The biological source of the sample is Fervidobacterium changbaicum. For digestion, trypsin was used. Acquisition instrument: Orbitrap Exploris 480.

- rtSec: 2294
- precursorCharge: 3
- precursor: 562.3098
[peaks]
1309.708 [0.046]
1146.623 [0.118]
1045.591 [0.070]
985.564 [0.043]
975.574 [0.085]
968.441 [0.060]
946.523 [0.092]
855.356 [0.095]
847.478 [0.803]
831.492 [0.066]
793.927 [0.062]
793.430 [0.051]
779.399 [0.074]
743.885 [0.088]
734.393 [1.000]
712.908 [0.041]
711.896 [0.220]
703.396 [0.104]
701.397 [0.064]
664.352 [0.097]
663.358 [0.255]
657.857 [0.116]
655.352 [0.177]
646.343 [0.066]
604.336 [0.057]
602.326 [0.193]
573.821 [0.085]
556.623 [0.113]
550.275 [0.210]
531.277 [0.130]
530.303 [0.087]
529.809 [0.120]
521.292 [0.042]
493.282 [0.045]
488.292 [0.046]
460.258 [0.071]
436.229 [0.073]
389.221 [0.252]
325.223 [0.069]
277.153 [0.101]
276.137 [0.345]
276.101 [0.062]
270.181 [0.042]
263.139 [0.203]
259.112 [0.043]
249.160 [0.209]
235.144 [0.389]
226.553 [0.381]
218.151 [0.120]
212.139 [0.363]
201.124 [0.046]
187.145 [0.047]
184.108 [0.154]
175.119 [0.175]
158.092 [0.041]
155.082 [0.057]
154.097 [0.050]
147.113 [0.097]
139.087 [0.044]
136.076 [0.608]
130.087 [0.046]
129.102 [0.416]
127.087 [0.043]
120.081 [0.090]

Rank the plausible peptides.
VYIYTVDKVKEEAK [99%]

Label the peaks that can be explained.
b12 2+ (734.393) | imm Y (136.076) | y1-H2O (129.102) | a2 (235.144) | y12 2+ (711.896) | b2 (263.139) | y11 2+ (655.352) | y2 (218.151) | y10 (1146.623) | y6 (703.396) | y1 (147.113) | y8 (946.523) | y10 2+ (573.821) | y9 (1045.591) | y11-H2O 2+ (646.343) | y7 (831.492) | y13 2+ isotope (793.927) | y5 (604.336) | y13 2+ (793.430) | y2-NH3 (201.124) | y11 (1309.708) | y1-NH3 (130.087)